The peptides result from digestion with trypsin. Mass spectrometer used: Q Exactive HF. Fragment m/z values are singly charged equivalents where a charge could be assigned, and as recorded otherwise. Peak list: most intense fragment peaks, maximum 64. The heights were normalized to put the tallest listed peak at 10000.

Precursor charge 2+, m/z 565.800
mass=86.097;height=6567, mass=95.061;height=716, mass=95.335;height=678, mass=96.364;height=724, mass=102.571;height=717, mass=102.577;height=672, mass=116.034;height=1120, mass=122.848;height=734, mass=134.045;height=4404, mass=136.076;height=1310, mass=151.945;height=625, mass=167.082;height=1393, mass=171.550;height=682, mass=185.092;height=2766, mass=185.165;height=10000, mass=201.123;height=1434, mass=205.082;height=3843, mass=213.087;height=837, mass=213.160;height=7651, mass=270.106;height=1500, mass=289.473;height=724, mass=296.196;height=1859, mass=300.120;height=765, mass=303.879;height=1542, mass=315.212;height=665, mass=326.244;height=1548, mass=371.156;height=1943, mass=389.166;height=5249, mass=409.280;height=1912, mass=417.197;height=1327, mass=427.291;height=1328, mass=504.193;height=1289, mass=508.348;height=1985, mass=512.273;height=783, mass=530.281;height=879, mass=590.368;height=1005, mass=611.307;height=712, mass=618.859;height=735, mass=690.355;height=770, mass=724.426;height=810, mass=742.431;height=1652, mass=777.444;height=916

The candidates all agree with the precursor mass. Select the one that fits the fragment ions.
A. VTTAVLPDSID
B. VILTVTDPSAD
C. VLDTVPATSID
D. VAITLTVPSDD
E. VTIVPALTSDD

(B)

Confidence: firm
Labelled peaks:
immonium L/I	86.097
y1-H2O	116.034
y1	134.045
int. PS-H2O	167.082
int. PS	185.092
a2	185.165
int. TV	201.123
y2	205.082
int. DP	213.087
b2	213.160
int. DPS	300.120
b3	326.244
y4-H2O	371.156
y4	389.166
b4-H2O	409.280
int. TVTD	417.197
b4	427.291
y5	504.193
b5-H2O	508.348
b7-H2O	724.426
b7	742.431